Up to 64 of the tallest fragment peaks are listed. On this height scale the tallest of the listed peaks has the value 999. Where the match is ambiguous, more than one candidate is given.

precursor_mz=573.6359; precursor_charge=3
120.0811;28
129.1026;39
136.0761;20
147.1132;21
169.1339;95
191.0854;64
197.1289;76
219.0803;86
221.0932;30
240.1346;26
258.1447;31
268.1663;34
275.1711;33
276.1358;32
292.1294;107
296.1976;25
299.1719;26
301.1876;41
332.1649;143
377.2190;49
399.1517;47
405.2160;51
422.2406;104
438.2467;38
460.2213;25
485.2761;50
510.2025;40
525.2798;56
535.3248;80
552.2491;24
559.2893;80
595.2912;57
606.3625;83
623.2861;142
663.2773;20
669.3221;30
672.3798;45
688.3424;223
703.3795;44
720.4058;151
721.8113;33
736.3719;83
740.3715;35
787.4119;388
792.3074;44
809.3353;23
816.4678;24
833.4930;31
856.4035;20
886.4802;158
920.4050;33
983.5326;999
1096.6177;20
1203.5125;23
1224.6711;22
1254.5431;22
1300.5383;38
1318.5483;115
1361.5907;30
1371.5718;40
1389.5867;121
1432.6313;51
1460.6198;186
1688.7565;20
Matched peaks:
mz,ion
147.1132,y1
301.1876,y3
438.2467,y4
525.2798,y5
688.3424,y6
787.4119,y7
886.4802,y8
983.5326,y9
1096.6177,y10
1224.6711,y12
219.0803,b2
332.1649,b3
552.2491,b5
623.2861,b6
736.3719,b7
129.1026,y1-H2O
268.1663,b3-CH4SO
559.2893,b6-CH4SO
191.0854,a2
595.2912,a6
169.1339,PV-CO internal
197.1289,PV internal
221.0932,YG internal
292.1294,YGA internal
296.1976,PVV internal
405.2160,AIYG internal
136.0761,immonium Y
Top hit: M[Oxidation]AIYGAIPVVYSHGPK
ID confidence: secure
Other contenders: -
Chemical formula: C80H123N19O21S | Theoretical neutral mass: 1717.8862 Da | Precursor error: -0.2 ppm | Share of listed intensity explained: 63% | Observed mass: 1717.886 Da

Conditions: The study's record names Spodoptera frugiperda and Trichoplusia ni. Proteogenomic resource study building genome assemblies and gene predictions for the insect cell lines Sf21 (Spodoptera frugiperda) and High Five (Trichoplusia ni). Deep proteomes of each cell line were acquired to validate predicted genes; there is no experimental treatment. Sample details: strain: High Five; material: cells; extract: tryptic peptides, high pH reversed-phase prefractionated; method: MaxQuant Andromeda peak list, HCD FTMS. For digestion, trypsin was used. The software merged each recognised isotope cluster into one peak at charge 1.